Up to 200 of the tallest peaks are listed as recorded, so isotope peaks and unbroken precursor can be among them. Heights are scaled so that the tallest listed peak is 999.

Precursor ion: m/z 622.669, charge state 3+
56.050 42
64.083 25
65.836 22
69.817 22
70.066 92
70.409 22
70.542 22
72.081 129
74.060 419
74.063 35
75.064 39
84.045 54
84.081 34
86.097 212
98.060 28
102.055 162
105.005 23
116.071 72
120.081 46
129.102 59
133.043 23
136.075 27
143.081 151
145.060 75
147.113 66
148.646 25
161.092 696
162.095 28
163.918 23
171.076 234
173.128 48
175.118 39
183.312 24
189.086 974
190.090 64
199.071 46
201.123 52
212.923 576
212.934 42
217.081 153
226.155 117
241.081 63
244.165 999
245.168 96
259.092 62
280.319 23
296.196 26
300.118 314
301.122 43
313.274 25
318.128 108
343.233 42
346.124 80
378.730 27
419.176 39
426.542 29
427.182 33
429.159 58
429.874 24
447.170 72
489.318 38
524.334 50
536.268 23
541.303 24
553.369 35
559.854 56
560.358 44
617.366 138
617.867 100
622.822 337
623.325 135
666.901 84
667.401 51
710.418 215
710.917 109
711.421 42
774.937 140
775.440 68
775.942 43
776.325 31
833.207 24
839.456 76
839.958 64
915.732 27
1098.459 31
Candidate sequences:
  TSEESVDAAGRPLPLVPK: high, 99%
Modified residues: none; Chemical formula: C81H136N22O28; Matched intensity: 76%; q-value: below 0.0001; Protein: Extracellular metalloproteinase (CNAG_04735, J9VXZ9); Taxon: Cryptococcus neoformans; Order not shown by the fragments: T1-S2, A9-L13, P14-L15
Assignments:
| m/z | ion |
|---|---|
| 70.066 | imm P |
| 72.081 | imm V |
| 74.060 | y1^2+ |
| 84.045 | imm E-H2O |
| 84.081 | imm K-NH3 |
| 86.097 | imm L/I |
| 102.055 | imm E |
| 129.102 | y1-H2O |
| 143.081 | AA internal |
| 147.113 | y1 |
| 161.092 | a2 |
| 162.095 | a2 iso1 |
| 171.076 | b2-H2O |
| 189.086 | b2 |
| 190.090 | b2 iso1 |
| 199.071 | SE-H2O internal |
| 217.081 | SE internal |
| 226.155 | y2-H2O |
| 241.081 | EE-H2O internal |
| 244.165 | y2 |
| 245.168 | y2 iso1 |
| 259.092 | EE internal |
| 300.118 | b3-H2O |
| 301.122 | b3-H2O iso1 |
| 318.128 | b3 |
| 343.233 | y3 |
| 346.124 | SEE internal |
| 419.176 | a4 |
| 429.159 | b4-H2O |
| 447.170 | b4 |
| 524.334 | y10^2+ |
| 553.369 | y5 |
| 559.854 | y11^2+ |
| 560.358 | y11^2+ iso1 |
| 617.366 | y12^2+ |
| 617.867 | y12^2+ iso1 |
| 666.901 | y13^2+ |
| 667.401 | y13^2+ iso1 |
| 710.418 | y14^2+ |
| 710.917 | y14^2+ iso1 |
| 711.421 | y14^2+ iso2 |
| 774.937 | y15^2+ |
| 775.440 | y15^2+ iso1 |
| 775.942 | y15^2+ iso2 |
| 839.456 | y16^2+ |
| 839.958 | y16^2+ iso1 |

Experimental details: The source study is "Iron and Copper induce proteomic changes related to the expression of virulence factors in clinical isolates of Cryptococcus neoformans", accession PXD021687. The sample material stems from Cryptococcus neoformans VNI. Digestion: trypsin. The instrument in this experiment was Q Exactive HF.